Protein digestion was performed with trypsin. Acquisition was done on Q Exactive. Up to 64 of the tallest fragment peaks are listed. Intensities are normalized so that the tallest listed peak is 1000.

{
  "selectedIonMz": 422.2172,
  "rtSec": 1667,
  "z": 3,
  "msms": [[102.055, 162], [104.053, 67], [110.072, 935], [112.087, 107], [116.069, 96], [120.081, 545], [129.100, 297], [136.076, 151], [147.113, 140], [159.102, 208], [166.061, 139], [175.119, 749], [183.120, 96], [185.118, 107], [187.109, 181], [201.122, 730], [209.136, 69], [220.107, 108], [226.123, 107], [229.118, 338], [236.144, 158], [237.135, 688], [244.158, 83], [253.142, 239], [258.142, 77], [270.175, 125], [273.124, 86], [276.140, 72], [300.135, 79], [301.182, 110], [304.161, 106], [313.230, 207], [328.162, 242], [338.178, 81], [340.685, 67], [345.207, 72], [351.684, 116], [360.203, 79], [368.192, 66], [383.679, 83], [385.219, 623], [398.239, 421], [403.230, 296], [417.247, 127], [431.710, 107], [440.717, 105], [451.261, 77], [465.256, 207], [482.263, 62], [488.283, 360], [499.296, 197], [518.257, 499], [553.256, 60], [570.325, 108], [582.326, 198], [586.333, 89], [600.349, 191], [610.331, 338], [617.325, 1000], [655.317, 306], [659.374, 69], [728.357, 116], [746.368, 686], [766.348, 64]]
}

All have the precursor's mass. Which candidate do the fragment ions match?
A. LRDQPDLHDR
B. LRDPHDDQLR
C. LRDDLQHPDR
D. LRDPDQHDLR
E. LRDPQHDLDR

Option E. b and y ions with a match: 6 for A, 4 for B, 3 for C, 6 for D and 9 for E.

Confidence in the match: 99%
Identified fragments:
110.072,immonium H
112.087,immonium R-NH3
175.119,y1
328.162,y5^2
368.192,b3-NH3
383.679,y6-NH3^2
385.219,b3
403.230,y3
431.710,b7^2
440.717,y7^2
518.257,y4
610.331,b5
655.317,y5
766.348,y6-NH3